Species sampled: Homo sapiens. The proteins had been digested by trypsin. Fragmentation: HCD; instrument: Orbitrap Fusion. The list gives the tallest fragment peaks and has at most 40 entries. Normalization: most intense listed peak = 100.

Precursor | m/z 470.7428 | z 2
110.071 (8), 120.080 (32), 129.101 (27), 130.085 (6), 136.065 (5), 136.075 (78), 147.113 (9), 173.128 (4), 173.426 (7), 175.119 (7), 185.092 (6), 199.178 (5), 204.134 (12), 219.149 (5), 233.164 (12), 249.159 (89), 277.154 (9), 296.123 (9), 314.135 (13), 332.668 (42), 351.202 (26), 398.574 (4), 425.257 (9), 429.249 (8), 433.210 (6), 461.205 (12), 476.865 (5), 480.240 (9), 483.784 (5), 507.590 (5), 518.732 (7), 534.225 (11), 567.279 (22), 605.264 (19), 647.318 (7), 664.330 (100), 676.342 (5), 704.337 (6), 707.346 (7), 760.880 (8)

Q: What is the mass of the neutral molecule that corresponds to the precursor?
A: The neutral mass is 939.471 Da, from (m/z − 1.00728) × 2.

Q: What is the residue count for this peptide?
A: Length: 8 residues.

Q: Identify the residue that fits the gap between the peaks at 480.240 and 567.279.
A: Here the gap is 87.039, a match for serine (S) with its residue mass of 87.032.

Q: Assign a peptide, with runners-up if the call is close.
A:
1. IYPSEFGK (99%)

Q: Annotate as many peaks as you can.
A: imm(F) at 120.080; y1-18 at 129.101; y1-17 at 130.085; imm(Y) at 136.075; y1 at 147.113; int PS at 185.092; y2 at 204.134; a2 at 249.159; b2 at 277.154; int PSE-18 at 296.123; int PSE at 314.135; y6^2+ at 332.668; y3 at 351.202; int PSEF at 461.205; y4 at 480.240; y5 at 567.279; y6 at 664.330

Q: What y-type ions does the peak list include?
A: y1, y2, y3, y4, y5 and y6.